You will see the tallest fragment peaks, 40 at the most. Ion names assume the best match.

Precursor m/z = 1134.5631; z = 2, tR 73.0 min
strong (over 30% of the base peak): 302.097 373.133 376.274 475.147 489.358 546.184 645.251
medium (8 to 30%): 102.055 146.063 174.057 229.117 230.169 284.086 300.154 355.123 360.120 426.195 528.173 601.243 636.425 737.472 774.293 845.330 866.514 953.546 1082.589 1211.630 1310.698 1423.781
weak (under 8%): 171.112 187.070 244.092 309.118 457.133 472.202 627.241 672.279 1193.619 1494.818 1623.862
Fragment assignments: 376.274 is y1 +K(tmt); 489.358 is y2 +I; 636.425 is y3 +F; 737.472 is y4 +T; 866.514 is y5 +E; 953.546 is y6 +S; 1082.589 is y7 +E; 1211.630 is y8 +E; 1310.698 is y9 +V; 1423.781 is y10 +I; 1494.818 is y11 +A; 1623.862 is y12 +E; 174.057 is b1 +(ac)-M; 360.120 is b3 +EG; 475.147 is b4 +D; 546.184 is b5 +A; 645.251 is b6 +V; 774.293 is b7 +E; 845.330 is b8 +A; 1193.619 is y8-H2O; 457.133 is b4-H2O; 528.173 is b5-H2O; 627.241 is b6-H2O; 146.063 is a1; 171.112 is int. AV; 187.070 is int. EG; 229.117 is int. VE; 244.092 is int. GDA; 284.086 is int. EGD-H2O; 300.154 is int. AVE; 302.097 is int. EGD; 373.133 is int. EGDA; 102.055 is imm(E); 230.169 is whole tag
What it could be:
* (ac)-MEGDAVEAIVEESETFIK(tmt) (prob. 99%)
Mods: acetylation on the N-terminus and a TMT 6/10/11-plex tag on K18 | Chemical formula: C96[13C]4H159N20[15N]O36S | Calculated monoisotopic mass: 2267.1082 Da | Error: +1.5 ppm | Explained intensity: 94% | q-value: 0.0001 | Source protein: Transcriptional repressor CTCF (CTCF, P49711) | Taxon: Homo sapiens | Order taken from the database: E2-G3

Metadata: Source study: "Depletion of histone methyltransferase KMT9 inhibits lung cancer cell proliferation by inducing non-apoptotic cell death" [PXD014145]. Organism: Homo sapiens. The study asks what the histone methyltransferase KMT9 does in lung cancer cells. A549 lung adenocarcinoma cells were transfected with control siRNA or siRNA against KMT9alpha (4 replicates each), and proteomes were compared by TMT multiplexing alongside RNA-Seq and functional assays. Sample details: strain: A549; material: cells; time: 3 days after transfection; medium: DMEM with 10% fetal calf serum; mixed conditions: siControl and siKMT9alpha knock-down, 4 replicates each. The protein sample was treated with trypsin for digestion. Instrument used: Q Exactive. Fragmentation used: HCD.